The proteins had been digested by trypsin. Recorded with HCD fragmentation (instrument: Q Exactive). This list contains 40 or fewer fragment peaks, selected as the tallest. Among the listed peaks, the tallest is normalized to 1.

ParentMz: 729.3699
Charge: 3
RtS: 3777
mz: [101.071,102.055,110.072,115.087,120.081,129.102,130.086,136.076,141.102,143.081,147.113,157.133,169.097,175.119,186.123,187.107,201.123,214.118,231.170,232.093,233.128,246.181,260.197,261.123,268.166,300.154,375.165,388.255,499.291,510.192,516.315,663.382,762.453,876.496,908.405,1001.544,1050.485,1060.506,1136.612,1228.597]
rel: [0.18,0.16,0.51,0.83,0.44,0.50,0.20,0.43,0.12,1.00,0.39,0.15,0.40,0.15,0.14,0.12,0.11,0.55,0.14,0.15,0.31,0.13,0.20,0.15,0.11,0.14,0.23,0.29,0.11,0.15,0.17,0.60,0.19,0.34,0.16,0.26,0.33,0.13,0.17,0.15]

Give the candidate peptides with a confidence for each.
AAALDVHENEPYNVFQGALK (99%)

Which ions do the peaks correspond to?
immonium Q at 101.071; immonium E at 102.055; immonium H at 110.072; a(2) at 115.087; immonium F at 120.081; y(1)-H2O at 129.102; y(1)-NH3 at 130.086; immonium Y at 136.076; b(2) at 143.081; y(1) at 147.113; a(3) at 186.123; b(3) at 214.118; internal PY-CO at 233.128; y(2) at 260.197; internal PY at 261.123; internal ALD at 300.154; internal PYN at 375.165; y(4) at 388.255; y(5)-NH3 at 499.291; internal HENE at 510.192; y(5) at 516.315; y(6) at 663.382; y(7) at 762.453; y(8) at 876.496; b(10) at 1050.485; y(10) at 1136.612

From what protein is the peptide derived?
C-terminal-binding protein (CtBP, O46036), residues 286 to 305.

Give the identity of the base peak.
The peak at m/z 143.081 comes from b(2), that is, the first 2 residues (AA), charge 1+.